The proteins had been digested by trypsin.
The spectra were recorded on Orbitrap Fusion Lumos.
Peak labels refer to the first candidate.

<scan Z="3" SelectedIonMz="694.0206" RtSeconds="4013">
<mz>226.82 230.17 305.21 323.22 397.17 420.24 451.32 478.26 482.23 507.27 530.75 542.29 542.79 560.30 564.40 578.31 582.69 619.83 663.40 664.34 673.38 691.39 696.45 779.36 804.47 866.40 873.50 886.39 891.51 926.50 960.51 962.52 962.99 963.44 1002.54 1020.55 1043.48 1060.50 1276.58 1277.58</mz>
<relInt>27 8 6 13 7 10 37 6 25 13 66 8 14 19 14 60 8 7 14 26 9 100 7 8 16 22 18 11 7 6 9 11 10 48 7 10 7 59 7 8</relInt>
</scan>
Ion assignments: [(305.21, "whole tag"), (397.17, "internal PPSD"), (420.24, "b1"), (482.23, "y8 2+"), (530.75, "y9 2+"), (560.30, "b3-H2O"), (578.31, "b3"), (663.40, "a4"), (664.34, "y5"), (673.38, "b4-H2O"), (691.39, "b4"), (779.36, "y6"), (804.47, "b5"), (866.40, "y7"), (873.50, "b6-H2O"), (891.51, "b6"), (963.44, "y8"), (1002.54, "b7-H2O"), (1020.55, "b7"), (1043.48, "y9-NH3"), (1060.50, "y9"), (1276.58, "y11"), (1277.58, "y11 M+1")]
ID: [TMTpro]-DGTLISEPPSDFQVDR, probability 99%
Modifications: a TMTpro tag on the N-terminus
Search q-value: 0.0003
Precursor neutral mass: 2079.040 Da
Residues the ladder does not order: G2-T3, F12-R16